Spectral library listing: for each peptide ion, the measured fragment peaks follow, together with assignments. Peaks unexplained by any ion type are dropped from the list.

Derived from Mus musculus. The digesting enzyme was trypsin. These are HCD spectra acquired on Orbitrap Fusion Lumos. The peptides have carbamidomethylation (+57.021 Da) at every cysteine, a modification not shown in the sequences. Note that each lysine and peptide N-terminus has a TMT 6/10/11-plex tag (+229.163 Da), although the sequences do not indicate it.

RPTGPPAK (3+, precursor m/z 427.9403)
MZ: 544.366, intensity: 100, label: y(3)
MZ: 230.170, intensity: 76, label: cleaved tag
MZ: 376.276, intensity: 72, label: y(1)
MZ: 624.367, intensity: 60, label: b(4)-NH3
MZ: 447.313, intensity: 45, label: y(2)
MZ: 369.726, intensity: 20, label: b(5)²⁺
MZ: 321.200, intensity: 18, label: b(4)²⁺
MZ: 386.272, intensity: 16, label: b(1)
MZ: 272.686, intensity: 13, label: y(3)²⁺
MZ: 321.214, intensity: 12, label: y(4)²⁺
Conf.: 0.98

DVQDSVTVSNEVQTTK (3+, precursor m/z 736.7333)
MZ: 230.170, intensity: 100, label: cleaved tag
MZ: 376.275, intensity: 86, label: y(1)
MZ: 774.383, intensity: 79, label: b(5)
MZ: 873.450, intensity: 76, label: b(6)
MZ: 956.487, intensity: 74, label: b(7)-H2O
MZ: 578.370, intensity: 70, label: y(3)
MZ: 706.429, intensity: 70, label: y(4)
MZ: 477.323, intensity: 61, label: y(2)
MZ: 687.351, intensity: 54, label: b(4)
MZ: 974.498, intensity: 53, label: b(7)
MZ: 805.497, intensity: 37, label: y(5)
MZ: 756.372, intensity: 33, label: b(5)-H2O
MZ: 688.418, intensity: 25, label: y(4)-H2O
MZ: 572.324, intensity: 25, label: b(3)
MZ: 357.176, intensity: 22, label: int(EVQ)
MZ: 1073.567, intensity: 21, label: b(8)
MZ: 1055.558, intensity: 21, label: b(8)-H2O
MZ: 331.125, intensity: 19, label: int(QDS)
MZ: 845.456, intensity: 18, label: a(6)
MZ: 444.266, intensity: 18, label: b(2)
MZ: 689.403, intensity: 17, label: y(4)-NH3
Conf.: 0.99

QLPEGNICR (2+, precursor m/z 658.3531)
MZ: 845.393, intensity: 100, label: y(7)
MZ: 358.229, intensity: 89, label: b(1)
MZ: 868.472, intensity: 61, label: b(6)
MZ: 471.313, intensity: 57, label: b(2)
MZ: 958.477, intensity: 49, label: y(8)
MZ: 619.298, intensity: 42, label: y(5)
MZ: 230.170, intensity: 41, label: cleaved tag
MZ: 330.234, intensity: 29, label: a(1)
MZ: 175.119, intensity: 24, label: y(1)
MZ: 697.408, intensity: 18, label: b(4)
MZ: 318.123, intensity: 16, label: y(2)-NH3
MZ: 443.318, intensity: 16, label: a(2)
MZ: 828.367, intensity: 14, label: y(7)-NH3
MZ: 981.556, intensity: 13, label: b(7)
MZ: 754.430, intensity: 12, label: b(5)
MZ: 649.840, intensity: 12, label: p-NH3²⁺
MZ: 398.167, intensity: 12, label: int(PEGN)
MZ: 511.251, intensity: 11, label: int(PEGNI)
MZ: 840.478, intensity: 10, label: a(6)
MZ: 953.562, intensity: 7, label: a(7)
MZ: 941.451, intensity: 7, label: y(8)-NH3
MZ: 335.150, intensity: 6, label: y(2)
MZ: 748.340, intensity: 6, label: y(6)
MZ: 545.250, intensity: 5, label: y(4)-NH3
MZ: 133.043, intensity: 5, label: immonium C(cam)
MZ: 669.414, intensity: 5, label: a(4)
MZ: 158.092, intensity: 4, label: y(1)-NH3
MZ: 827.383, intensity: 4, label: y(7)-H2O
MZ: 227.103, intensity: 4, label: int(PE)
MZ: 431.207, intensity: 3, label: y(3)-NH3
MZ: 448.234, intensity: 3, label: y(3)
MZ: 602.272, intensity: 3, label: y(5)-NH3
MZ: 562.276, intensity: 3, label: y(4)
Conf.: 0.99

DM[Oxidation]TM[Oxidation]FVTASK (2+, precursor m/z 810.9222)
MZ: 778.923, intensity: 100, label: p-CH4SO²⁺
MZ: 317.202, intensity: 52, label: a(1)
MZ: 230.170, intensity: 45, label: cleaved tag
MZ: 635.393, intensity: 38, label: y(4)
MZ: 964.566, intensity: 36, label: y(7)-CH4SO
MZ: 345.197, intensity: 35, label: b(1)
MZ: 534.345, intensity: 34, label: y(3)
MZ: 463.308, intensity: 29, label: y(2)
MZ: 881.529, intensity: 26, label: y(6)
MZ: 376.276, intensity: 26, label: y(1)
MZ: 734.461, intensity: 23, label: y(5)
MZ: 1065.613, intensity: 17, label: y(8)-CH4SO
MZ: 529.282, intensity: 16, label: b(3)-CH4SO
MZ: 823.386, intensity: 13, label: b(5)-CH4SO
MZ: 1028.563, intensity: 10, label: y(7)
MZ: 922.453, intensity: 9, label: b(6)-CH4SO
MZ: 428.234, intensity: 9, label: b(2)-CH4SO
MZ: 676.317, intensity: 8, label: b(4)-CH4SO
MZ: 618.366, intensity: 7, label: y(4)-NH3
MZ: 1023.501, intensity: 6, label: b(7)-CH4SO
MZ: 565.285, intensity: 6, label: a(3)
MZ: 1094.536, intensity: 5, label: b(8)-CH4SO
MZ: 492.233, intensity: 5, label: b(2)
Conf.: 0.99

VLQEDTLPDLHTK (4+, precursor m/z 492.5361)
MZ: 477.323, intensity: 100, label: y(2)
MZ: 442.323, intensity: 92, label: b(2)
MZ: 329.239, intensity: 76, label: b(1)
MZ: 470.277, intensity: 62, label: y(6)²⁺
MZ: 570.381, intensity: 51, label: b(3)
MZ: 614.382, intensity: 49, label: y(3)
MZ: 376.276, intensity: 35, label: y(1)
MZ: 230.170, intensity: 32, label: cleaved tag
MZ: 213.087, intensity: 30, label: int(PD)
MZ: 814.450, intensity: 29, label: b(5)
MZ: 939.545, intensity: 29, label: y(6)
MZ: 298.690, intensity: 28, label: y(3)-H2O²⁺
MZ: 307.695, intensity: 26, label: y(3)²⁺
MZ: 461.272, intensity: 25, label: y(6)-H2O²⁺
MZ: 301.244, intensity: 24, label: a(1)
MZ: 364.237, intensity: 16, label: y(4)²⁺
MZ: 797.424, intensity: 16, label: b(5)-NH3
MZ: 727.466, intensity: 16, label: y(4)
MZ: 355.232, intensity: 15, label: y(4)-H2O²⁺
MZ: 699.424, intensity: 15, label: b(4)
MZ: 897.487, intensity: 14, label: b(6)-H2O
MZ: 326.171, intensity: 13, label: int(LPD)
MZ: 251.150, intensity: 12, label: int(LH)
MZ: 842.493, intensity: 11, label: y(5)
MZ: 915.498, intensity: 11, label: b(6)
MZ: 596.372, intensity: 11, label: y(3)-H2O
MZ: 682.397, intensity: 10, label: b(4)-NH3
MZ: 542.387, intensity: 9, label: a(3)
MZ: 421.751, intensity: 9, label: y(5)²⁺
MZ: 414.328, intensity: 8, label: a(2)
MZ: 463.230, intensity: 8, label: int(PDLH)
MZ: 526.819, intensity: 7, label: y(7)²⁺
MZ: 459.313, intensity: 7, label: y(2)-H2O
MZ: 898.477, intensity: 6, label: b(6)-NH3
MZ: 227.066, intensity: 6, label: int(ED-H2O)
MZ: 217.082, intensity: 6, label: int(DT)
MZ: 185.092, intensity: 5, label: int(PD-CO)
MZ: 199.071, intensity: 5, label: int(DT-H2O)
MZ: 412.745, intensity: 5, label: y(5)-H2O²⁺
MZ: 671.429, intensity: 5, label: a(4)
MZ: 223.155, intensity: 4, label: int(LH-CO)
MZ: 245.077, intensity: 4, label: int(ED)
MZ: 921.535, intensity: 3, label: y(6)-H2O
MZ: 239.114, intensity: 3, label: int(HT)
MZ: 887.503, intensity: 3, label: a(6)
Conf.: 0.99

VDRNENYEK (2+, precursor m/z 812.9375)
MZ: 804.426, intensity: 100, label: p-NH3²⁺
MZ: 230.170, intensity: 40, label: cleaved tag
MZ: 591.310, intensity: 33, label: y(7)²⁺
MZ: 803.934, intensity: 24, label: p-H2O²⁺
MZ: 1249.601, intensity: 22, label: b(8)
MZ: 376.276, intensity: 21, label: y(1)
MZ: 444.266, intensity: 15, label: b(2)
MZ: 782.426, intensity: 12, label: y(4)
MZ: 1025.509, intensity: 12, label: y(6)
MZ: 843.453, intensity: 12, label: b(5)
MZ: 1181.611, intensity: 11, label: y(7)
MZ: 1221.606, intensity: 10, label: a(8)
MZ: 815.457, intensity: 8, label: a(5)
MZ: 505.319, intensity: 7, label: y(2)
MZ: 1232.574, intensity: 7, label: b(8)-NH3
MZ: 600.367, intensity: 7, label: b(3)
MZ: 668.382, intensity: 7, label: y(3)
MZ: 957.495, intensity: 6, label: b(6)
MZ: 940.467, intensity: 5, label: b(6)-NH3
MZ: 826.426, intensity: 5, label: b(5)-NH3
MZ: 911.467, intensity: 5, label: y(5)
MZ: 1279.611, intensity: 5, label: y(8)-NH3
MZ: 893.456, intensity: 4, label: y(5)-H2O
MZ: 582.797, intensity: 4, label: y(7)-NH3²⁺
MZ: 329.239, intensity: 4, label: b(1)
MZ: 1164.586, intensity: 4, label: y(7)-NH3
MZ: 1008.483, intensity: 4, label: y(6)-NH3
MZ: 301.244, intensity: 4, label: a(1)
MZ: 1103.530, intensity: 3, label: b(7)-NH3
MZ: 714.409, intensity: 3, label: b(4)
MZ: 1296.637, intensity: 3, label: y(8)
MZ: 625.305, intensity: 3, label: b(8)²⁺
Conf.: 0.99